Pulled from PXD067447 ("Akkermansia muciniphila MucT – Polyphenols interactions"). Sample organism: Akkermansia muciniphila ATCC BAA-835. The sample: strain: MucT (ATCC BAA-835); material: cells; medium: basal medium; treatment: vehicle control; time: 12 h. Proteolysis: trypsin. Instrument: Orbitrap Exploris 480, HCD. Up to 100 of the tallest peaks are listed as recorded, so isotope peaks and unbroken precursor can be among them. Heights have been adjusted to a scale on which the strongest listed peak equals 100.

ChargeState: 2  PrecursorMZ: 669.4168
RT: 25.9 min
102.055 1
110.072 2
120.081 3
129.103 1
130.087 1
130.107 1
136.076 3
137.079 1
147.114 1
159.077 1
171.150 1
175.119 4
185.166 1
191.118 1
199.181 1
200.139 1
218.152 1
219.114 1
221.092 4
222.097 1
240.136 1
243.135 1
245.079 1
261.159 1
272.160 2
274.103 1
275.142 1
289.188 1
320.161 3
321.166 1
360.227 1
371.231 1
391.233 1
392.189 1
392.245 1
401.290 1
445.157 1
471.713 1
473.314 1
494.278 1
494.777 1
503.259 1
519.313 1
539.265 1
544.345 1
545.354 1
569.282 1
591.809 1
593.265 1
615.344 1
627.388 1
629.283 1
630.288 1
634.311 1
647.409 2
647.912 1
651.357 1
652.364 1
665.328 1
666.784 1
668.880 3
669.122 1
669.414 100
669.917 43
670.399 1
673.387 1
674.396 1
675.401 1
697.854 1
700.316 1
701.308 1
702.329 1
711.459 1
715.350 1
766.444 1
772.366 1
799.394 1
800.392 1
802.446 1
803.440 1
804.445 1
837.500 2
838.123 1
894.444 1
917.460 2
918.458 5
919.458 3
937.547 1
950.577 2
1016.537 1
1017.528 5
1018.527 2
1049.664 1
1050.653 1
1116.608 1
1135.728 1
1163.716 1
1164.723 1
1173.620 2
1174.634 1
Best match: TGIVIARPEIIR
Posterior probability: 99%
Modifications: none
Formula: C60H108N18O16
Calculated mass: 1336.8191 Da
Matched intensity: 65%
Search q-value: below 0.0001
Residues the ladder does not order: T1-G2, I5-A6, P8-E9
Identified fragments:
mz,ion
102.055,immonium E
159.077,b2
175.119,y1
272.160,b3
371.231,b4
392.245,y6 2+
401.290,y3
627.388,y5
669.414,precursor 2+
669.917,precursor 2+ iso1
711.459,b7
766.444,y6-NH3
837.500,y7-NH3
937.547,b9
950.577,y8-NH3
1049.664,y9-NH3
1050.653,b10
1135.728,a11
1163.716,b11
1164.723,b11 iso1
Likely also present: YGVVDEEALAAAK (2+), giving y1 147.114, y2 218.152, b2 221.092, y3 289.188, b3 320.161, y4 360.227, y6 544.345, y7 673.387, y9 917.460